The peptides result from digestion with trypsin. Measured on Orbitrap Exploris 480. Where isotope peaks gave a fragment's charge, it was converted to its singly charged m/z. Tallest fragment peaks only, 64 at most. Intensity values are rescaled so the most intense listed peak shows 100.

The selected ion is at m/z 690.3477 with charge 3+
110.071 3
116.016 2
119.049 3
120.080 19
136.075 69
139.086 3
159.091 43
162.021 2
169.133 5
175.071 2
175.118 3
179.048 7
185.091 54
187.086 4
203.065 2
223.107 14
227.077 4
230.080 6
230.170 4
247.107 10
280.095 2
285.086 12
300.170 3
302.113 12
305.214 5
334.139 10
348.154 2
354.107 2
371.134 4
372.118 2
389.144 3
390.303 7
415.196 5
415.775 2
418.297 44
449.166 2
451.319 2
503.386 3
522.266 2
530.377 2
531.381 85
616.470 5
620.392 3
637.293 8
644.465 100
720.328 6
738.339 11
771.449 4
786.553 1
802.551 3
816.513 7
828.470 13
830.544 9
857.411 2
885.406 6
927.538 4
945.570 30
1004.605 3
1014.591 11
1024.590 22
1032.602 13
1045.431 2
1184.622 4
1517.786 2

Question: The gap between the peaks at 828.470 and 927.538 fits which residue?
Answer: The separation is 99.068, consistent with valine (V) at residue mass 99.068.

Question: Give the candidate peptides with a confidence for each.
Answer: (+304.21)-GC(+57.02)DTFC(+57.02)PVGPWLVTR (confidence 0.99)

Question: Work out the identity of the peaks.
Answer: 120.080: F immonium, 159.091: W immonium, 175.118: y(1), 305.214: whole tag, 522.266: b(2), 637.293: b(3), 720.328: b(4)-H2O, 738.339: b(4), 771.449: y(6), 828.470: y(7), 857.411: a(5), 885.406: b(5), 927.538: y(8), 1024.590: y(9), 1045.431: b(6), 1184.622: y(10)

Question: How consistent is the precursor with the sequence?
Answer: From the calculated m/z, 690.3471, an error of +0.9 ppm follows.